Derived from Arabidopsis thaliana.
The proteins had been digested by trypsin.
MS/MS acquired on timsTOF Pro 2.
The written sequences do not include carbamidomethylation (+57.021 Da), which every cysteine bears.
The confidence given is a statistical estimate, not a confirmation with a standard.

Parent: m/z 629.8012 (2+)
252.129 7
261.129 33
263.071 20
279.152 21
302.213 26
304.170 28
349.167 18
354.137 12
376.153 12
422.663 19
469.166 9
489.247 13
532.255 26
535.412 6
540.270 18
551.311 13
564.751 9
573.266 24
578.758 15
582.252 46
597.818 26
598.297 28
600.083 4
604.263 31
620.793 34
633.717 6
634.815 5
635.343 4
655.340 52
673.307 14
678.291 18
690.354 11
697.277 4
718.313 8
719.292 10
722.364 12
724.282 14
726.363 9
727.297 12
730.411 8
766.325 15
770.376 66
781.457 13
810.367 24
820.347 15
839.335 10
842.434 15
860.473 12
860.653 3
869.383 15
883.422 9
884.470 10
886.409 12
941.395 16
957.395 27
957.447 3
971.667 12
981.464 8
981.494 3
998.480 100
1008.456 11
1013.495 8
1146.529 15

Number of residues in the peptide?
11 amino acid residues.

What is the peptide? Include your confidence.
{"LM[Oxidation]DIDSEHLGI": "99%"}

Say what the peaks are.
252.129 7 unknown
261.129 33 b2
263.071 20 unknown
279.152 21 unknown
302.213 26 y3
304.170 28 unknown
349.167 18 unknown
354.137 12 unknown
376.153 12 b3
422.663 19 unknown
469.166 9 unknown
489.247 13 b4
532.255 26 unknown
535.412 6 unknown
540.270 18 b5-CH4SO
551.311 13 unknown
564.751 9 unknown
573.266 24 y10++
578.758 15 unknown
582.252 46 unknown
597.818 26 unknown
598.297 28 unknown
600.083 4 unknown
604.263 31 b5
620.793 34 precursor-H2O++
633.717 6 unknown
634.815 5 unknown
635.343 4 unknown
655.340 52 y6
673.307 14 unknown
678.291 18 unknown
690.354 11 unknown
697.277 4 unknown
718.313 8 unknown
719.292 10 unknown
722.364 12 unknown
724.282 14 unknown
726.363 9 unknown
727.297 12 unknown
730.411 8 unknown
766.325 15 unknown
770.376 66 y7
781.457 13 unknown
810.367 24 unknown
820.347 15 b7
839.335 10 unknown
842.434 15 unknown
860.473 12 unknown
860.653 3 unknown
869.383 15 unknown
883.422 9 unknown
884.470 10 unknown
886.409 12 unknown
941.395 16 unknown
957.395 27 b8
957.447 3 unknown
971.667 12 unknown
981.464 8 unknown
981.494 3 unknown
998.480 100 y9
1008.456 11 unknown
1013.495 8 unknown
1146.529 15 unknown

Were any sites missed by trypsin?
Zero.

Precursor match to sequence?
The calculated value is m/z 629.8028, and the resulting error is -2.6 ppm.

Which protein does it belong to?
Proliferating cellular nuclear antigen 1 (PCNA, Q9M7Q7), residues 118 to 128; number of other genes with the same peptide: 1.